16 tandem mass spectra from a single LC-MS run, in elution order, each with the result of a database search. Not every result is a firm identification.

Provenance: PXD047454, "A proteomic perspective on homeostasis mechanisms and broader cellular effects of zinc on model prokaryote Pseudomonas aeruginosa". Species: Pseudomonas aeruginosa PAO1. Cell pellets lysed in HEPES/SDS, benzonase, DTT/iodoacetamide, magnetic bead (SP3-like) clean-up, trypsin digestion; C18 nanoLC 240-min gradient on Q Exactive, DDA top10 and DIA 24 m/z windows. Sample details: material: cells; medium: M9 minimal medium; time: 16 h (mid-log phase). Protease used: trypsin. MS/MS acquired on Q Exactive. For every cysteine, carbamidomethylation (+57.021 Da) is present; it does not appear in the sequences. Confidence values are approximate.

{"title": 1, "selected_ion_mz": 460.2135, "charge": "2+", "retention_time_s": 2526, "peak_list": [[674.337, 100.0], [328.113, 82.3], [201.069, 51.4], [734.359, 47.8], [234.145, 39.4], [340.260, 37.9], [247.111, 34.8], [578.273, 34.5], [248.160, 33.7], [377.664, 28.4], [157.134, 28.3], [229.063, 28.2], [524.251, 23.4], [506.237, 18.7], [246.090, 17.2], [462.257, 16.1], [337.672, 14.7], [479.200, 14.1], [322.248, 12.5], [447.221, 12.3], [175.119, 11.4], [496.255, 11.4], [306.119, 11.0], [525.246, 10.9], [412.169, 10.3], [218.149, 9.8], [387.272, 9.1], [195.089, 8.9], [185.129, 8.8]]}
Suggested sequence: MNPDDLSK
Match confidence: highly likely
Formula: C37H62N10O15S | Order not shown by the fragments: M1-N2, P3-D4, D5-L6, S7-K8
Marked peaks:
| m/z | ion |
|---|---|
| 234.145 | y(2) |
| 462.257 | y(4) |
| 674.337 | y(6) |
| 337.672 | y(6)^2 |
| 246.090 | b(2) |
| 229.063 | b(2)-NH3 |
| 328.113 | int. PDD |

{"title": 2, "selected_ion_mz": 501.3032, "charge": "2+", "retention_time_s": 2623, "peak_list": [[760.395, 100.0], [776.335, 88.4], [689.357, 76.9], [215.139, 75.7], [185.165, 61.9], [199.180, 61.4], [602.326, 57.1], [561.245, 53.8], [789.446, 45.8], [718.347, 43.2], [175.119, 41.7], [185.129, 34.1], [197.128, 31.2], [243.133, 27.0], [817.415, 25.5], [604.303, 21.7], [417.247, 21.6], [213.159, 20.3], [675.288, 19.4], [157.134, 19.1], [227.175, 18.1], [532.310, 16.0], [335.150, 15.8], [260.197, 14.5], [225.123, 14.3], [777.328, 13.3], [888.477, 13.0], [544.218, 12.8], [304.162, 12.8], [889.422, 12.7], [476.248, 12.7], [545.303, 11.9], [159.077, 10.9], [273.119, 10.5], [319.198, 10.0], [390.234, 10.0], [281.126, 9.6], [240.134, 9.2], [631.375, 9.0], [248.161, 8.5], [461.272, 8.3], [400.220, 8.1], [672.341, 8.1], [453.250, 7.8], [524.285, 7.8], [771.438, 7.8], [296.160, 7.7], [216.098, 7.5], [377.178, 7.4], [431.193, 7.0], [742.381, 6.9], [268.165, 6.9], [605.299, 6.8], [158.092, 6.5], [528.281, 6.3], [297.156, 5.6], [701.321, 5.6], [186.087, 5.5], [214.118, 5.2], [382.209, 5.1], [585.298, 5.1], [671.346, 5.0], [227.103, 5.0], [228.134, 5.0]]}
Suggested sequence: IVGTVAAAATK
Match confidence: highly likely
Formula: C44H80N12O14 | Order not shown by the fragments: I1-V2, G3-T4, T10-K11
Marked peaks:
| m/z | ion |
|---|---|
| 248.161 | y(2) |
| 319.198 | y(3) |
| 390.234 | y(4) |
| 461.272 | y(5) |
| 532.310 | y(6) |
| 631.375 | y(7) |
| 789.446 | y(9) |
| 213.159 | b(2) |
| 771.438 | y(9)-H2O |
| 185.165 | a(2) |
Likely co-fragmented peptide: ELASGQLER, 2+, precursor 501.76. Ions: y(1) 175.119, b(2) 243.133, y(2) 304.162, y(3) 417.247, y(4) 545.303, y(5) 602.326, y(6) 689.357, y(7) 760.395

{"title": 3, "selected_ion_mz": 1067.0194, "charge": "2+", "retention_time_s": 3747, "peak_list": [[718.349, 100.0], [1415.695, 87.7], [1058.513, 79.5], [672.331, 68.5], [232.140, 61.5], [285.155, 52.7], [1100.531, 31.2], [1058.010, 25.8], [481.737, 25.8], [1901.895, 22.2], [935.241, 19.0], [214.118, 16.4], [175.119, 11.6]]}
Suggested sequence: VNAVGYGESRPVADNATAEGR
Match confidence: highly likely
Formula: C88H141N29O33 | Order not shown by the fragments: V1-N2, V4-E8, S9-R10, P11-D14, N15-E19
Marked peaks:
| m/z | ion |
|---|---|
| 175.119 | y(1) |
| 232.140 | y(2) |
| 718.349 | y(7) |
| 1100.531 | y(11) |
| 672.331 | y(13)^2 |
| 214.118 | b(2) |
| 285.155 | b(3) |
| 1415.695 | b(14) |
| 1901.895 | b(19) |
| 1058.010 | parent-H2O^2 |
| 1058.513 | parent-NH3^2 |

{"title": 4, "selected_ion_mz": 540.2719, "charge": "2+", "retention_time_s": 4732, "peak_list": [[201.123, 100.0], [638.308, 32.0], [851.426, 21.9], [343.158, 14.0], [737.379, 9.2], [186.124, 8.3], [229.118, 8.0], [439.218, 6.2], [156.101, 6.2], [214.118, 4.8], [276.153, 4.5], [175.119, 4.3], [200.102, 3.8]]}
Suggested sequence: DINVAQYEK
Match confidence: almost certain
Formula: C47H74N12O17 | Order not shown by the fragments: D1-I2, A5-Q6, E8-K9
Marked peaks:
| m/z | ion |
|---|---|
| 276.153 | y(2) |
| 439.218 | y(3) |
| 638.308 | y(5) |
| 737.379 | y(6) |
| 851.426 | y(7) |
| 229.118 | b(2) |
| 343.158 | b(3) |
| 201.123 | a(2) |
| 186.124 | int. NV-CO |
| 200.102 | int. AQ |
| 214.118 | int. NV |

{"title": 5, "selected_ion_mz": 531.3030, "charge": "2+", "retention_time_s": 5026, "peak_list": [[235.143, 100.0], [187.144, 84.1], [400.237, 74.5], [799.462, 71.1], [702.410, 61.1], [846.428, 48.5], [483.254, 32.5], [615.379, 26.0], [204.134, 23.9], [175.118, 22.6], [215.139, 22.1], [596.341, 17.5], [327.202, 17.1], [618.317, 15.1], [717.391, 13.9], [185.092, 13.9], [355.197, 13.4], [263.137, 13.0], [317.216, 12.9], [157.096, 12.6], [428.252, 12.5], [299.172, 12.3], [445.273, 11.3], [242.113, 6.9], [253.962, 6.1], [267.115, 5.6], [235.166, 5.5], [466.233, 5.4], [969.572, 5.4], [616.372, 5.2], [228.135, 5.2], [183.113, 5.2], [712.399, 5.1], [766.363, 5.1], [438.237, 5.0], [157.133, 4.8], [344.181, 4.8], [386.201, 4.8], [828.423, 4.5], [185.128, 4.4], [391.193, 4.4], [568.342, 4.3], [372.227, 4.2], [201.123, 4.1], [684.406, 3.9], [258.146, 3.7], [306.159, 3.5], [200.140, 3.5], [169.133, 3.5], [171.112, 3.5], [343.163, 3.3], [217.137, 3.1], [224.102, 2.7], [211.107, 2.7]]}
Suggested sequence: YVPSGIQIGK
Match confidence: almost certain
Formula: C49H80N12O14 | Order not shown by the fragments: Y1-V2, G5-I6, G9-K10
Marked peaks:
| m/z | ion |
|---|---|
| 204.134 | y(2) |
| 317.216 | y(3) |
| 445.273 | y(4) |
| 615.379 | y(6) |
| 702.410 | y(7) |
| 799.462 | y(8) |
| 400.237 | y(8)^2 |
| 263.137 | b(2) |
| 428.252 | y(4)-NH3 |
| 684.406 | y(7)-H2O |
| 235.143 | a(2) |
| 157.096 | int. PS-CO |
| 171.112 | int. GI |
| 185.092 | int. PS |
| 224.102 | int. PSG-H2O |
| 242.113 | int. PSG |
| 299.172 | int. GIQ |
| 355.197 | int. PSGI |
| 386.201 | int. SGIQ |
| 483.254 | int. PSGIQ |
| 596.341 | int. PSGIQI |

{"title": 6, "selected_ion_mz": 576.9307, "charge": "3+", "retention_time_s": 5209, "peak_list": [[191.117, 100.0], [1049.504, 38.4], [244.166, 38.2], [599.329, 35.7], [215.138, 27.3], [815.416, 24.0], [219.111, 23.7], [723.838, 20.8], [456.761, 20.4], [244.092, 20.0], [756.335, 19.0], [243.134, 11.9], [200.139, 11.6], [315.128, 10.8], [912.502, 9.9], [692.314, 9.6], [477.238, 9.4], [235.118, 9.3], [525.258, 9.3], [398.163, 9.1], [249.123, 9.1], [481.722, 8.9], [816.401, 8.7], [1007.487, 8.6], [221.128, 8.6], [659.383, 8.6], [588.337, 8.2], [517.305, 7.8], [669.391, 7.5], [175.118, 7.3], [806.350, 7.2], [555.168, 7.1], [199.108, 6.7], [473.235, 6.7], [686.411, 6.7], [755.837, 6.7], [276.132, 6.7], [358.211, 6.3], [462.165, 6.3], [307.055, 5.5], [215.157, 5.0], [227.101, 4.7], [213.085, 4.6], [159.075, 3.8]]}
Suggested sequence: AFGADAM[Oxidation]PHGWVDNPK
Match confidence: highly likely
Formula: C77H109N21O23S | Order not shown by the fragments: A1-F2, A4-M7, P8-H9, G10-V12, P15-K16
Marked peaks:
| m/z | ion |
|---|---|
| 244.166 | y(2) |
| 358.211 | y(3) |
| 473.235 | y(4) |
| 815.416 | y(7) |
| 1049.504 | y(9) |
| 525.258 | y(9)^2 |
| 755.837 | y(14)^2 |
| 219.111 | b(2) |
| 276.132 | b(3) |
| 723.838 | y(14)-CH4SO^2 |
| 191.117 | a(2) |
| 235.118 | int. PH |
| 244.092 | int. GAD |
| 315.128 | int. GADA |
| 692.314 | int. PHGWVD |

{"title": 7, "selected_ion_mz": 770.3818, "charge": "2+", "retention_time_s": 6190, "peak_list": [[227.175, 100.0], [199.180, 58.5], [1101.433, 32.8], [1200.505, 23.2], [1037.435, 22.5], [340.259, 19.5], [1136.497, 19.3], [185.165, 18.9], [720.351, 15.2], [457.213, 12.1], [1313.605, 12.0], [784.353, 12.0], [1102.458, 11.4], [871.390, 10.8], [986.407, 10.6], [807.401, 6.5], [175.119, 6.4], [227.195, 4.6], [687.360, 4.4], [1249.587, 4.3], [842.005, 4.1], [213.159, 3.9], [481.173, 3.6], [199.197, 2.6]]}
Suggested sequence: ILIVDDSPTEM[Oxidation]YK
Match confidence: almost certain
Formula: C68H110N14O24S | Order not shown by the fragments: P8-E10, M11-K13
Marked peaks:
| m/z | ion |
|---|---|
| 457.213 | y(3) |
| 784.353 | y(6) |
| 871.390 | y(7) |
| 986.407 | y(8) |
| 1101.433 | y(9) |
| 1200.505 | y(10) |
| 1313.605 | y(11) |
| 227.175 | b(2) |
| 340.259 | b(3) |
| 720.351 | y(6)-CH4SO |
| 1037.435 | y(9)-CH4SO |
| 1249.587 | y(11)-CH4SO |
| 199.180 | a(2) |
| 185.165 | int. IV-CO |
| 213.159 | int. IV |

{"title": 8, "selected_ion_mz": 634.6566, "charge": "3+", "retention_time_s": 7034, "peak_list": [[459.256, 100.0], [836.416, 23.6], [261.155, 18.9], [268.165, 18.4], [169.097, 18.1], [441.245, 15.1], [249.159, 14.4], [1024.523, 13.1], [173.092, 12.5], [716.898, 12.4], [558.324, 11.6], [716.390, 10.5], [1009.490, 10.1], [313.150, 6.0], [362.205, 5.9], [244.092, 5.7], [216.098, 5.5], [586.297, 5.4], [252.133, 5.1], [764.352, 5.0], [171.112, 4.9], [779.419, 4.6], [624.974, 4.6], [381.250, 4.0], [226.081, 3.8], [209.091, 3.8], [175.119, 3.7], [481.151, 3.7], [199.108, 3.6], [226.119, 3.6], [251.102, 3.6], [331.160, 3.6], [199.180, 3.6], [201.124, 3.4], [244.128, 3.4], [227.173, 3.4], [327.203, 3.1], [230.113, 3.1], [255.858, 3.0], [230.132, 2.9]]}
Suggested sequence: ATPAVLNNDGLDYVPTNK
Match confidence: highly likely
Formula: C83H132N22O29 | Order not shown by the fragments: A1-T2, P3-L11, D12-Y13, N17-K18
Marked peaks:
| m/z | ion |
|---|---|
| 261.155 | y(2) |
| 362.205 | y(3) |
| 459.256 | y(4) |
| 230.132 | y(4)^2 |
| 558.324 | y(5) |
| 836.416 | y(7) |
| 173.092 | b(2) |
| 244.128 | y(2)-NH3 |
| 441.245 | y(4)-H2O |
| 252.133 | b(3)-H2O |
| 169.097 | int. PA |
| 171.112 | int. AV |
| 199.108 | int. TP |
| 216.098 | int. TN |
| 268.165 | int. PAV |
| 313.150 | int. PTN |
| 327.203 | int. VLN |
| 381.250 | int. PAVL |

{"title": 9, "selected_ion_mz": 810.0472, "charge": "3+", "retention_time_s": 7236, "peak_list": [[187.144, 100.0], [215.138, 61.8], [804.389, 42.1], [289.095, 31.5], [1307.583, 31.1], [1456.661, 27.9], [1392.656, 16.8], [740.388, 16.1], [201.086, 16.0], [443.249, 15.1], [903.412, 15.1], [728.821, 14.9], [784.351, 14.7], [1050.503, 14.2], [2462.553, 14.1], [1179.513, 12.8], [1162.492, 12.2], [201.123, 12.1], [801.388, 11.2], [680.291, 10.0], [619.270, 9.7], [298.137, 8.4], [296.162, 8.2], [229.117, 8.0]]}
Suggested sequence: TLLDLCQQPDAMTHPDGM[Oxidation]QIK
Match confidence: about even
Marked peaks:
| m/z | ion |
|---|---|
| 804.389 | y(7) |
| 1456.661 | y(13) |
| 215.138 | b(2) |
| 443.249 | b(4) |
| 740.388 | y(7)-CH4SO |
| 1392.656 | y(13)-CH4SO |
| 784.351 | y(14)-NH3^2 |
| 187.144 | a(2) |
| 201.123 | int. LD-CO |
| 229.117 | int. LD |
| 289.095 | int. CQ |

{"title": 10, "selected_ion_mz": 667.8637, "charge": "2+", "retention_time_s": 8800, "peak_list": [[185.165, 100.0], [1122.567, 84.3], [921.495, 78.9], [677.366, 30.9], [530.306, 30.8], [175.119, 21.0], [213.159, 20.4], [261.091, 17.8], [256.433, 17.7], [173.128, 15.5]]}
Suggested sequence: LVNSPFFGLANR
Match confidence: highly likely
Formula: C62H95N17O16 | Order not shown by the fragments: L1-V2, N3-S4, P5-F6, G8-N11
Marked peaks:
| m/z | ion |
|---|---|
| 175.119 | y(1) |
| 530.306 | y(5) |
| 677.366 | y(6) |
| 921.495 | y(8) |
| 1122.567 | y(10) |
| 213.159 | b(2) |
| 185.165 | a(2) |

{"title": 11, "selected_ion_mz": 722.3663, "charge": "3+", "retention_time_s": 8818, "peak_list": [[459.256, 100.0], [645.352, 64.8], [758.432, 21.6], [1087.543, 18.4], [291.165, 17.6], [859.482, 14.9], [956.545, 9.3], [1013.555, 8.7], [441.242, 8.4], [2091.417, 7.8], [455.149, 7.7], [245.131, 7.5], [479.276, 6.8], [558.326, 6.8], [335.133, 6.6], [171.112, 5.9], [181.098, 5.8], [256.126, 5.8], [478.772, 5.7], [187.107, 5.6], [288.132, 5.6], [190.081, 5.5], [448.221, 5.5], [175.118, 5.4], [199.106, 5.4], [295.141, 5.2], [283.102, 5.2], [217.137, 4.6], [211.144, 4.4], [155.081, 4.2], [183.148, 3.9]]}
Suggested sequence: DGQGNYIVGFTGPTLSVPAGSK
Match confidence: highly likely
Formula: C96H149N25O32 | Order not shown by the fragments: D1-T11, P18-A19, G20-K22
Marked peaks:
| m/z | ion |
|---|---|
| 291.165 | y(3) |
| 459.256 | y(5) |
| 558.326 | y(6) |
| 645.352 | y(7) |
| 758.432 | y(8) |
| 859.482 | y(9) |
| 956.545 | y(10) |
| 478.772 | y(10)^2 |
| 1013.555 | y(11) |
| 441.242 | y(5)-H2O |
| 283.102 | b(3)-H2O |
| 455.149 | b(5)-NH3 |
| 155.081 | int. GP |
| 171.112 | int. PT-CO |
| 181.098 | int. PT-H2O |
| 187.107 | int. SV |
| 199.106 | int. PT |
| 256.126 | int. TGP |
| 335.133 | int. GNY |
| 448.221 | int. GNYI |
| 479.276 | y(10)^2 isotope |

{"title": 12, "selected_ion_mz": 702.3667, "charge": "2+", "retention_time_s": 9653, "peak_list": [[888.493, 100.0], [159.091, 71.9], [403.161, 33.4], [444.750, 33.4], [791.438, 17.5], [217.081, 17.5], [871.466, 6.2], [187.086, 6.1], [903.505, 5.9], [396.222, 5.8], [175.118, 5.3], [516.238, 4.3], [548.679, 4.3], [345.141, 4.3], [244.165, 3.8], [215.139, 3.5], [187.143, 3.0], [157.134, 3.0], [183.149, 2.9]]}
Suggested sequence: SEWLPPGFTLTR
Match confidence: highly likely
Formula: C66H98N16O18 | Order not shown by the fragments: S1-E2, P6-T11
Marked peaks:
| m/z | ion |
|---|---|
| 175.118 | y(1) |
| 791.438 | y(7) |
| 396.222 | y(7)^2 |
| 888.493 | y(8) |
| 444.750 | y(8)^2 |
| 217.081 | b(2) |
| 403.161 | b(3) |
| 516.238 | b(4) |
| 871.466 | y(8)-NH3 |
| 187.143 | int. TL-CO |
| 215.139 | int. TL |
| 159.091 | Imm-W |

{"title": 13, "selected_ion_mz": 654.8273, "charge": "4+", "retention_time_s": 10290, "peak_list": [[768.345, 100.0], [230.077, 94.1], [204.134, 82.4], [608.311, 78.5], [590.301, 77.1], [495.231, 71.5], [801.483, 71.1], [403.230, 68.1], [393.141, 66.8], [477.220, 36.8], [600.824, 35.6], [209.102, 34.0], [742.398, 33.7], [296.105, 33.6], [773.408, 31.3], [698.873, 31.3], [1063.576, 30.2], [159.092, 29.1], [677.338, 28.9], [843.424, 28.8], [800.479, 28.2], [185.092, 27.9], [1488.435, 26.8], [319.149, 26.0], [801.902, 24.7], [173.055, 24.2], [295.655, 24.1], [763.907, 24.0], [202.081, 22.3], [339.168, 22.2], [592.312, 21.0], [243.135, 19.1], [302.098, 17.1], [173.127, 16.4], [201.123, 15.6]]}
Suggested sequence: HAQGTICYTTSPVHTIEAFVAQGK
Match confidence: highly likely
Formula: C115H178N32O36S | Order not shown by the fragments: H1-A2, Q3-T5, Y8-T10, S11-V13, T15-V20, A21-Q22, G23-K24
Marked peaks:
| m/z | ion |
|---|---|
| 204.134 | y(2) |
| 403.230 | y(4) |
| 1063.576 | y(10) |
| 600.824 | y(11)^2 |
| 742.398 | y(14)^2 |
| 209.102 | b(2) |
| 495.231 | b(5) |
| 608.311 | b(6) |
| 768.345 | b(7) |
| 592.312 | y(11)-NH3^2 |
| 319.149 | b(3)-H2O |
| 477.220 | b(5)-H2O |
| 590.301 | b(6)-H2O |
| 295.655 | b(6)-H2O^2 |
| 185.092 | int. SP |
| 243.135 | int. IE |

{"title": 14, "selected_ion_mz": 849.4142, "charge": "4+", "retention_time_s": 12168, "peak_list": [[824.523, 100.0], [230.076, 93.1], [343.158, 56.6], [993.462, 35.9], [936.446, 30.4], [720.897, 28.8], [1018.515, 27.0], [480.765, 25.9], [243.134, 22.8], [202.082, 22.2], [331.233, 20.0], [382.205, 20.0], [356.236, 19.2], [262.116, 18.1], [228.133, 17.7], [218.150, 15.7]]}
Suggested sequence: NDLNYAENFLHMMFNTPCETKPISPVLAK
Match confidence: about even
Marked peaks:
| m/z | ion |
|---|---|
| 218.150 | y(2) |
| 331.233 | y(3) |
| 824.523 | y(8) |
| 230.076 | b(2) |
| 343.158 | b(3) |
| 202.082 | a(2) |
| 228.133 | int. LN |
| 262.116 | int. NF |

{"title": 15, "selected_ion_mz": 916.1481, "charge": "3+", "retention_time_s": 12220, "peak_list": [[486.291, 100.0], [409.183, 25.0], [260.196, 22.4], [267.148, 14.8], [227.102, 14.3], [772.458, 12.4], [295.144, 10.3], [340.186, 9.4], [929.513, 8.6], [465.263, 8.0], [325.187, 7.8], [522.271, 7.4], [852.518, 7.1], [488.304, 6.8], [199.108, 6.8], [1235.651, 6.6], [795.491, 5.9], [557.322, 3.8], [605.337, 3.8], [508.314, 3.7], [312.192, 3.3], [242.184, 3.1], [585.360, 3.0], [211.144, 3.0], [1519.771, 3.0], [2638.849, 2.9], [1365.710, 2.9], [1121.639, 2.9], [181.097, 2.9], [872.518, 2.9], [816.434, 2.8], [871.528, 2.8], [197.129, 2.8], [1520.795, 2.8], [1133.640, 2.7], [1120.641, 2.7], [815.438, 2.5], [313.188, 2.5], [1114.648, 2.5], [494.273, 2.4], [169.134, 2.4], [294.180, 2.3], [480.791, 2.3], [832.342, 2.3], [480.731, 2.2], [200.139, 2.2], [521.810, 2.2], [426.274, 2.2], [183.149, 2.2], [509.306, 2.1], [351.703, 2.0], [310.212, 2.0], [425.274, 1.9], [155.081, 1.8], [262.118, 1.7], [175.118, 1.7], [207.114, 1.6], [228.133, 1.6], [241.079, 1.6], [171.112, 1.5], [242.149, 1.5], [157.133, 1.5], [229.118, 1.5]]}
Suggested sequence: FFNLPTILTTSFEDGPNGPLVPELK
Match confidence: highly likely
Formula: C129H196N28O38 | Order not shown by the fragments: P5-S11, F12-D14, G15-N17, P19-L20, P22-E23, L24-K25
Marked peaks:
| m/z | ion |
|---|---|
| 260.196 | y(2) |
| 486.291 | y(4) |
| 585.360 | y(5) |
| 795.491 | y(7) |
| 852.518 | y(8) |
| 1120.641 | y(11) |
| 295.144 | b(2) |
| 409.183 | b(3) |
| 522.271 | b(4) |
| 1235.651 | b(11) |
| 242.184 | y(2)-H2O |
| 815.438 | b(7)-H2O |
| 816.434 | b(7)-NH3 |
| 929.513 | b(8)-NH3 |
| 1365.710 | b(12)-NH3 |
| 267.148 | a(2) |
| 494.273 | a(4) |
| 155.081 | int. GP |
| 169.134 | int. VP-CO |
| 181.097 | int. PT-H2O |
| 183.149 | int. LP-CO |
| 197.129 | int. VP |
| 199.108 | int. PT |
| 200.139 | int. NL-CO |
| 211.144 | int. LP |
| 227.102 | int. PE |
| 228.133 | int. NL |
| 262.118 | int. FN |
| 294.180 | int. LPT-H2O |
| 310.212 | int. PLV |
| 312.192 | int. LPT |
| 325.187 | int. NLP |
| 340.186 | int. PEL |
| 425.274 | int. LPTI |
| 1121.639 | y(11) isotope |
Likely co-fragmented peptide: LGHTPVPVQLAIGAEENFVGQVDLIK, 3+, precursor 915.50. Ions: b(2) 171.112, y(4) 488.304, b(6) 605.337, y(7) 772.458, y(8) 871.528

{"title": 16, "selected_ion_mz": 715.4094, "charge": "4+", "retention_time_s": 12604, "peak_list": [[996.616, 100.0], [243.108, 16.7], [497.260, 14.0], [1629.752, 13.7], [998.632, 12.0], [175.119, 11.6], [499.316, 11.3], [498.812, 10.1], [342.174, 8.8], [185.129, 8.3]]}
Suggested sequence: NQVLQQAGTAILAQANQLPQAVLSLLR
Match confidence: about even
Marked peaks:
| m/z | ion |
|---|---|
| 175.119 | y(1) |
| 996.616 | y(9) |
| 498.812 | y(9)^2 |
| 243.108 | b(2) |
| 342.174 | b(3) |
| 185.129 | int. AI |
| 499.316 | y(9)^2 isotope |